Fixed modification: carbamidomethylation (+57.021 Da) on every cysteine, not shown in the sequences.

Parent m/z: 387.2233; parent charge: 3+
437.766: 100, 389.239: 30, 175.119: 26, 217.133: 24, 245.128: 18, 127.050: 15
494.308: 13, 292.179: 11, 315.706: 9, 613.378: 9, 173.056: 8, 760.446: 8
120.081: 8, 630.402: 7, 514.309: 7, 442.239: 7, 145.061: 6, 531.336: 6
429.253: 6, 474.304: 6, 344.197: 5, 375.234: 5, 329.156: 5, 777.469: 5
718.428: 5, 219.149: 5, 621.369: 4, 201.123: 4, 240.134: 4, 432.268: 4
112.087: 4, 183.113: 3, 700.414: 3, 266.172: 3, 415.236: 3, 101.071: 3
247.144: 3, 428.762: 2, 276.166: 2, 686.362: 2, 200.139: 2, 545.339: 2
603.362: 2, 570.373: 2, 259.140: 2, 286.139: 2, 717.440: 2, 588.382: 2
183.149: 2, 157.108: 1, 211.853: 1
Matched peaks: y1 at 175.119, y3 at 432.268, y4 at 531.336, y4^2 at 266.172, y5 at 630.402, y5^2 at 315.706, y6 at 777.469, y6^2 at 389.239, y7^2 at 437.766, y7^3 at 292.179, y8^2 at 494.308, b2 at 173.056, b3 at 286.139, y1-18 at 157.108, y3-17 at 415.236, y4-17 at 514.309, y5-17 at 613.378, y6-17 at 760.446, y7-18^2 at 428.762, y7-17^2 at 429.253, a2 at 145.061, int(VT-18) at 183.113, int(VT) at 201.123, int(PF-28) at 217.133, int(FV-28) at 219.149, int(PF) at 245.128, int(FV) at 247.144, int(PFV) at 344.197, int(PFVVTR) at 700.414, immonium R-17 at 112.087, immonium F at 120.081
Putative IDs:
#1 GDLPFVVTRR (confidence 99%)
Precursor error: -2.5 ppm | Matched intensity: 82% | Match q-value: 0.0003 | Organism: Mus musculus | Observed mass: 1158.648 Da

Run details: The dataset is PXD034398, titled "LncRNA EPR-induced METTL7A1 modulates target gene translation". Species sampled: Mus musculus. Protease for the digest: trypsin. Note that the instrument was Q Exactive.